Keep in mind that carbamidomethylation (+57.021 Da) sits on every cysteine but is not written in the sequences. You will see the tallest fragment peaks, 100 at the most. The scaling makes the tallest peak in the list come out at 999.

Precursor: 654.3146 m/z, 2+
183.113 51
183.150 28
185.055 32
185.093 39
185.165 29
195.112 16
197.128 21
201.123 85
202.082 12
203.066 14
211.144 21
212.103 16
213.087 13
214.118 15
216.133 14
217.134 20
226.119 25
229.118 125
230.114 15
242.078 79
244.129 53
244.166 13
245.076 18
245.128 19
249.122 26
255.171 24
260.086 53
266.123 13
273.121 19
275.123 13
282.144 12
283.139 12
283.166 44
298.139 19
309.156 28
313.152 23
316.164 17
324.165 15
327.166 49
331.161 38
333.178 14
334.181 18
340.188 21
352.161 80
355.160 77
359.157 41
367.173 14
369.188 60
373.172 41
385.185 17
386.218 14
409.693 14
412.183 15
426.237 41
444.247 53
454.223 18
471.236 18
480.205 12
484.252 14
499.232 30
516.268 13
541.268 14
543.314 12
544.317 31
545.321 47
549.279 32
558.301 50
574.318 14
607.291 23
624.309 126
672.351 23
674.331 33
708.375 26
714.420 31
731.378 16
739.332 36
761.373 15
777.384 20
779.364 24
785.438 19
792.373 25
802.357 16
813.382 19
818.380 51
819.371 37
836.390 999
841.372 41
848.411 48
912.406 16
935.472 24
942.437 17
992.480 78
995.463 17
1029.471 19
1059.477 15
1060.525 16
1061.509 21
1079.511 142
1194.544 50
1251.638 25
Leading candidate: LDSGVPDRFTGSG (confidence 99%)
Molecular formula: C55H86N16O21; Theoretical neutral mass: 1306.6153 Da; Precursor error: -0.5 ppm; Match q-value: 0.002; Measured neutral mass: 1306.615 Da; Termini: one end was not made by the enzyme; Order not shown by the fragments: R8-G13
Identified fragments:
| m/z | ion |
|---|---|
| 185.055 | internal DS-H2O |
| 185.093 | internal PD-CO |
| 197.128 | internal VP |
| 201.123 | a2 |
| 202.082 | y3-H2O |
| 203.066 | internal DS |
| 213.087 | internal PD |
| 226.119 | internal SGV-H2O |
| 229.118 | b2 |
| 242.078 | internal DSG-H2O |
| 244.129 | internal SGV |
| 249.122 | internal FT |
| 260.086 | internal DSG |
| 298.139 | b3-H2O |
| 355.160 | b4-H2O |
| 359.157 | internal DSGV |
| 369.188 | internal PDR |
| 373.172 | b4 |
| 409.693 | y8-H2O^2 |
| 624.309 | y6 |
| 674.331 | internal PDRFTG |
| 739.332 | y7 |
| 818.380 | y8-H2O |
| 819.371 | y8-NH3 |
| 836.390 | y8 |
| 992.480 | y10 |
| 1061.509 | y11-H2O |
| 1079.511 | y11 |
| 1194.544 | y12 |

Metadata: Proteolytic enzyme: trypsin. Data were collected with HCD fragmentation on Q Exactive.